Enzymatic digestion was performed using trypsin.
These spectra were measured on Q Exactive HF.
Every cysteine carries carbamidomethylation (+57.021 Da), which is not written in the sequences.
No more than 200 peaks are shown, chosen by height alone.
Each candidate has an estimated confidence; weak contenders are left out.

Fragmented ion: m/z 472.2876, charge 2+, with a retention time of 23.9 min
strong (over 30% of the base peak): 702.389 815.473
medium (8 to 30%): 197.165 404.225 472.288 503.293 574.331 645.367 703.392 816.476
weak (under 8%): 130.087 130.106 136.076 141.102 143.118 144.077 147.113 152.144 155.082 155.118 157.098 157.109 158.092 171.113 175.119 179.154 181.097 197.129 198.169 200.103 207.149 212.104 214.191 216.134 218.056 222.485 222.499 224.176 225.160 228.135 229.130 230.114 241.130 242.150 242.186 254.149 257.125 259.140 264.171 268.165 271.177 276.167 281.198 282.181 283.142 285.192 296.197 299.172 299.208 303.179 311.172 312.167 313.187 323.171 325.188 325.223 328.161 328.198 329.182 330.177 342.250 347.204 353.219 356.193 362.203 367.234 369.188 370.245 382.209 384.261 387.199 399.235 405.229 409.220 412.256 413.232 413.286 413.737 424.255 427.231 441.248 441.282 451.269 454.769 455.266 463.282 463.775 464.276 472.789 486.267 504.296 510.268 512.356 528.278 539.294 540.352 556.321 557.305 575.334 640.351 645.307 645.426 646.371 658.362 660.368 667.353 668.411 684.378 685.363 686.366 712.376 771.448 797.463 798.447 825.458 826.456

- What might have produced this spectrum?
  KLGAAVGATR
Assignment confidence: firm, 99%

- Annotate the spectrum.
  175.119 -> y1; 276.167 -> y2; 347.204 -> y3; 404.225 -> y4; 503.293 -> y5; 574.331 -> y6; 645.367 -> y7; 702.389 -> y8; 815.473 -> y9; 242.186 -> b2; 299.208 -> b3; 370.245 -> b4; 441.282 -> b5; 540.352 -> b6; 668.411 -> b8; 157.109 -> y1-18; 158.092 -> y1-17; 259.140 -> y2-17; 330.177 -> y3-17; 387.199 -> y4-17; 486.267 -> y5-17; 556.321 -> y6-18; 557.305 -> y6-17; 684.378 -> y8-18; 685.363 -> y8-17; 797.463 -> y9-18; 798.447 -> y9-17; 399.235 -> y9-18^2+; 224.176 -> b2-18; 225.160 -> b2-17; 281.198 -> b3-18; 282.181 -> b3-17; 353.219 -> b4-17; 424.255 -> b5-17; 214.191 -> a2; 342.250 -> a4; 413.286 -> a5; 512.356 -> a6; 463.282 -> parent-18^2+; 463.775 -> parent-17^2+; 472.288 -> parent^2+; 143.118 -> internal-LG-28; 157.098 -> internal-VG; 171.113 -> internal-LG; 200.103 -> internal-GAA; 212.104 -> internal-GAT-18; 228.135 -> internal-AVG; 230.114 -> internal-GAT; 242.150 -> internal-LGA; 299.172 -> internal-GAAV; 313.187 -> internal-LGAA; 329.182 -> internal-VGAT; 405.229 -> y4 M+1; 464.276 -> parent-17^2+ M+1; 472.789 -> parent^2+ M+1; 504.296 -> y5 M+1; 575.334 -> y6 M+1; 646.371 -> y7 M+1; 686.366 -> y8-17 M+1; 703.392 -> y8 M+1; 816.476 -> y9 M+1

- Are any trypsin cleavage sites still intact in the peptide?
  1: after K1.